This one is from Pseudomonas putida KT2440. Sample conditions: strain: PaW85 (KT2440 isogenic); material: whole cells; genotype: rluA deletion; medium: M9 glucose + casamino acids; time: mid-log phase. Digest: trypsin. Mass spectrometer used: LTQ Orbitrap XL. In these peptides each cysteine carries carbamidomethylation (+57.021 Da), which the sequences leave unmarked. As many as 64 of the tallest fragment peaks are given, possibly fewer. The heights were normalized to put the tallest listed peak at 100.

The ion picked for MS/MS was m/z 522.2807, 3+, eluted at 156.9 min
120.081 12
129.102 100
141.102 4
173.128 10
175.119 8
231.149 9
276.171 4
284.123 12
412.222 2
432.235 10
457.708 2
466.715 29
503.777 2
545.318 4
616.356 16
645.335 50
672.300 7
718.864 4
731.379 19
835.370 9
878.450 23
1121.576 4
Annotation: 175.119 -> y1 +R, 432.235 -> y3 +WA, 545.318 -> y4 +L, 616.356 -> y5 +A, 731.379 -> y6 +D, 878.450 -> y7 +F, 503.777 -> y8++ +K, 1121.576 -> y9 +D, 645.335 -> y11++ +PA, 718.864 -> y12++ +F, 276.171 -> b2 +KF, 284.123 -> int. PAD, 412.222 -> int. PADK, 120.081 -> F immonium
What it could be:
#1 KFPADKFDALWAR - 0.99
Formula: C75H109N19O18 | Theoretical neutral mass: 1563.8198 Da | Precursor error: +0.3 ppm | Explained intensity: 50% | Bond coverage: 10 of 12 | Observed mass: 1563.820 Da | Order not fixed by the main ion series: P3-A4, W11-A12